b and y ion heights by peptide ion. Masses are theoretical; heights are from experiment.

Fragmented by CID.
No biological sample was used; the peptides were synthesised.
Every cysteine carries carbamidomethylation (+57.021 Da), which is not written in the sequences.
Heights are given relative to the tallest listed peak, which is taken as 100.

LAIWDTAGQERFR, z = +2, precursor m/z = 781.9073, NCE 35
298.213 = 7 = b3 / 322.187 = 6 = y2 / 396.709 = 1 = y6^2+ / 432.228 = 1 = y7^2+ / 478.288 = 12 = y3 / 482.752 = 100 = y8^2+
484.292 = 5 = b4 / 540.265 = 5 = y9^2+ / 599.319 = 7 = b5 / 607.331 = 3 = y4 / 621.317 = 2 = b11^2+ / 633.305 = 8 = y10^2+
689.847 = 7 = y11^2+ / 694.852 = 1 = b12^2+ / 700.366 = 4 = b6 / 725.365 = 6 = y12^2+ / 735.390 = 3 = y5 / 771.404 = 1 = b7
792.411 = 2 = y6 / 828.425 = 1 = b8 / 863.448 = 3 = y7 / 956.484 = 1 = b9 / 964.496 = 11 = y8 / 1079.523 = 3 = y9
1085.526 = 1 = b10 / 1241.627 = 4 = b11 / 1265.602 = 2 = y10 / 1378.686 = 1 = y11 / 1388.696 = 8 = b12

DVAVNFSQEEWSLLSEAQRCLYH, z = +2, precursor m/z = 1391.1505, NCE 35
432.224 = 2 = y3 / 499.251 = 1 = b5 / 592.255 = 7 = y4 / 646.320 = 8 = b6 / 695.351 = 1 = y11^2+ / 733.352 = 2 = b7
748.356 = 17 = y5 / 831.906 = 2 = y13^2+ / 861.410 = 3 = b8 / 876.414 = 18 = y6 / 896.428 = 3 = y14^2+ / 947.452 = 51 = y7
990.453 = 11 = b9 / 1068.494 = 23 = y17^2+ / 1076.494 = 30 = y8 / 1095.527 = 2 = b19^2+ / 1119.495 = 11 = b10 / 1142.029 = 30 = y18^2+
1163.526 = 100 = y9 / 1175.542 = 4 = b20^2+ / 1199.050 = 49 = y19^2+ / 1232.084 = 5 = b21^2+ / 1248.584 = 34 = y20^2+ / 1276.610 = 59 = y10
1284.103 = 43 = y21^2+ / 1305.575 = 20 = b11 / 1313.616 = 7 = b22^2+ / 1333.637 = 81 = y22^2+ / 1392.607 = 1 = b12 / 1476.726 = 58 = y12
1505.691 = 5 = b13 / 1618.775 = 9 = b14 / 1662.806 = 37 = y13 / 1705.807 = 2 = b15 / 1791.848 = 24 = y14 / 1834.849 = 2 = b16
1905.886 = 3 = b17 / 1920.891 = 13 = y15

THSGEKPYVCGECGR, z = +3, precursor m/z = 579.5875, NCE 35
175.119 = 1 = y1 / 196.589 = 1 = y3^2+ / 232.140 = 1 = y2 / 239.114 = 16 = b2 / 256.609 = 1 = b5^2+ / 261.110 = 1 = y4^2+
289.621 = 1 = y5^2+ / 326.146 = 2 = b3 / 369.637 = 2 = y6^2+ / 383.167 = 1 = b4 / 392.171 = 4 = y3 / 419.171 = 1 = y7^2+
450.714 = 1 = b8^2+ / 500.248 = 3 = b9^2+ / 500.702 = 3 = y8^2+ / 512.210 = 2 = b5 / 521.214 = 1 = y4 / 549.229 = 6 = y9^2+
578.235 = 1 = y5 / 580.264 = 1 = b10^2+ / 608.774 = 1 = b11^2+ / 613.276 = 4 = y10^2+ / 640.305 = 1 = b6 / 673.296 = 1 = b12^2+
677.798 = 1 = y11^2+ / 706.308 = 34 = y12^2+ / 738.266 = 10 = y6 / 749.824 = 100 = y13^2+ / 753.311 = 1 = b13^2+ / 781.822 = 1 = b14^2+
837.334 = 3 = y7 / 900.421 = 1 = b8 / 999.489 = 1 = b9 / 1000.398 = 1 = y8 / 1097.450 = 7 = y9 / 1159.520 = 1 = b10
1225.545 = 1 = y10

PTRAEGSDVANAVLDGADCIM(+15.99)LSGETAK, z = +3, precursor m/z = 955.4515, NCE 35
319.198 = 9 = y3 / 353.193 = 1 = y7^2+ / 355.209 = 6 = b3 / 407.688 = 3 = b8^2+ / 426.246 = 6 = b4 / 448.240 = 7 = y4
457.222 = 6 = b9^2+ / 483.252 = 2 = y9^2+ / 505.262 = 48 = y5 / 549.762 = 15 = b11^2+ / 555.289 = 14 = b5 / 563.268 = 8 = y10^2+
585.281 = 37 = b12^2+ / 592.294 = 61 = y6 / 612.310 = 8 = b6 / 620.781 = 14 = y11^2+ / 634.815 = 45 = b13^2+ / 656.300 = 4 = y12^2+
684.810 = 17 = y13^2+ / 691.357 = 24 = b14^2+ / 699.342 = 10 = b7 / 705.378 = 42 = y7 / 742.324 = 15 = y14^2+ / 748.871 = 100 = b15^2+
777.381 = 14 = b16^2+ / 798.866 = 40 = y15^2+ / 812.900 = 38 = b17^2+ / 814.369 = 34 = b8 / 848.400 = 18 = y16^2+ / 852.413 = 76 = y8
870.413 = 73 = b18^2+ / 883.919 = 7 = y17^2+ / 913.437 = 24 = b9 / 940.940 = 14 = y18^2+ / 965.497 = 23 = y9 / 976.459 = 5 = y19^2+
984.474 = 18 = b10 / 1006.971 = 42 = b20^2+ / 1025.993 = 7 = y20^2+ / 1080.488 = 30 = b21^2+ / 1083.506 = 1 = y21^2+ / 1098.517 = 12 = b11
1125.528 = 36 = y10 / 1137.031 = 54 = b22^2+ / 1169.555 = 21 = b12 / 1180.547 = 55 = b23^2+ / 1209.057 = 7 = b24^2+ / 1240.555 = 77 = y11
1255.573 = 6 = y25^2+ / 1268.623 = 25 = b13 / 1311.592 = 20 = y12 / 1333.623 = 3 = y26^2+ / 1368.613 = 58 = y13 / 1381.707 = 15 = b14
1483.640 = 34 = y14 / 1496.734 = 10 = b15 / 1553.755 = 3 = b16 / 1596.724 = 35 = y15 / 1624.792 = 3 = b17 / 1695.793 = 5 = y16
1739.819 = 2 = b18 / 1766.830 = 3 = y17 / 1880.873 = 2 = y18

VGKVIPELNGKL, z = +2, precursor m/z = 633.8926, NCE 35
260.197 = 1 = y2 / 285.192 = 12 = b3 / 317.218 = 2 = y3 / 337.198 = 1 = y6^2+ / 384.261 = 29 = b4 / 418.766 = 1 = b8^2+
431.261 = 5 = y4 / 442.266 = 1 = y8^2+ / 497.345 = 79 = b5 / 504.298 = 2 = b10^2+ / 544.345 = 6 = y5 / 555.848 = 15 = y10^2+
568.345 = 38 = b11^2+ / 584.358 = 13 = y11^2+ / 594.397 = 3 = b6 / 673.388 = 2 = y6 / 723.440 = 5 = b7 / 770.441 = 100 = y7
836.524 = 5 = b8 / 883.525 = 34 = y8 / 950.567 = 4 = b9 / 982.593 = 21 = y9 / 1007.588 = 3 = b10 / 1110.688 = 2 = y10
1135.683 = 1 = b11

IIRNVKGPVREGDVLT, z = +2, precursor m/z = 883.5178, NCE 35
332.218 = 1 = y3 / 383.277 = 2 = b3 / 447.245 = 1 = y4 / 489.316 = 1 = b9^2+ / 493.269 = 1 = y9^2+ / 497.319 = 2 = b4
504.266 = 1 = y5 / 567.367 = 3 = b10^2+ / 585.828 = 1 = y11^2+ / 596.388 = 3 = b5 / 631.888 = 7 = b11^2+ / 633.309 = 1 = y6
635.362 = 1 = y12^2+ / 660.399 = 3 = b12^2+ / 692.383 = 1 = y13^2+ / 717.912 = 100 = b13^2+ / 724.483 = 6 = b6 / 767.447 = 5 = b14^2+
770.434 = 2 = y14^2+ / 781.504 = 1 = b7 / 789.410 = 1 = y7 / 823.989 = 16 = b15^2+ / 826.976 = 2 = y15^2+ / 878.557 = 1 = b8
888.479 = 1 = y8 / 977.625 = 2 = b9 / 985.531 = 2 = y9 / 1042.553 = 7 = y10 / 1133.727 = 1 = b10 / 1170.648 = 3 = y11
1262.769 = 1 = b11 / 1269.716 = 2 = y12 / 1319.791 = 1 = b12 / 1383.759 = 4 = y13 / 1533.886 = 1 = b14 / 1539.860 = 1 = y14
1646.970 = 1 = b15

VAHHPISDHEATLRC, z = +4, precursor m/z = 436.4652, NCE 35
154.589 = 1 = b3^2+ / 168.078 = 1 = y2^2+ / 171.113 = 5 = b2 / 179.048 = 2 = y1 / 181.433 = 1 = b5^3+ / 219.127 = 1 = b6^3+
223.119 = 1 = b4^2+ / 224.620 = 1 = y3^2+ / 248.138 = 1 = b7^3+ / 271.645 = 1 = b5^2+ / 275.144 = 8 = y4^2+ / 308.172 = 3 = b3
310.663 = 1 = y5^2+ / 328.187 = 4 = b6^2+ / 332.167 = 6 = b9^3+ / 335.150 = 6 = y2 / 371.703 = 1 = b7^2+ / 375.181 = 33 = b10^3+
375.184 = 33 = y6^2+ / 398.860 = 24 = b11^3+ / 401.193 = 1 = y10^3+ / 429.217 = 1 = b8^2+ / 432.542 = 1 = b12^3+ / 443.714 = 5 = y7^2+
445.231 = 9 = b4 / 448.234 = 6 = y3 / 470.237 = 1 = b13^3+ / 479.230 = 9 = y12^3+ / 501.227 = 1 = y8^2+ / 522.271 = 5 = b14^3+
524.916 = 100 = y13^3+ / 544.743 = 24 = y9^2+ / 549.281 = 80 = y4 / 562.268 = 3 = b10^2+ / 597.786 = 1 = b11^2+ / 601.285 = 5 = y10^2+
620.318 = 17 = y5 / 648.310 = 1 = b12^2+ / 649.812 = 13 = y11^2+ / 655.367 = 1 = b6 / 704.852 = 1 = b13^2+ / 718.341 = 10 = y12^2+
742.399 = 1 = b7 / 749.361 = 3 = y6 / 786.870 = 1 = y13^2+ / 822.389 = 1 = y14^2+ / 857.426 = 1 = b8 / 886.420 = 1 = y7
1001.447 = 1 = y8 / 1088.479 = 1 = y9 / 1201.563 = 1 = y10

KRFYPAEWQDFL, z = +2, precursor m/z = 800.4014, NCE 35
279.170 = 2 = y2 / 285.203 = 3 = b2 / 382.216 = 2 = b6^2+ / 394.197 = 1 = y3 / 432.272 = 1 = b3 / 446.737 = 1 = b7^2+
522.256 = 5 = y4 / 539.777 = 9 = b8^2+ / 595.335 = 34 = b4 / 603.806 = 17 = b9^2+ / 661.320 = 100 = b10^2+ / 692.388 = 6 = b5
708.335 = 11 = y5 / 734.854 = 76 = b11^2+ / 736.354 = 11 = y11^2+ / 763.425 = 10 = b6 / 837.378 = 1 = y6 / 892.468 = 32 = b7
908.415 = 1 = y7 / 1005.468 = 18 = y8 / 1078.547 = 15 = b8 / 1168.531 = 2 = y9 / 1206.605 = 6 = b9 / 1315.599 = 2 = y10
1321.632 = 6 = b10 / 1471.700 = 3 = y11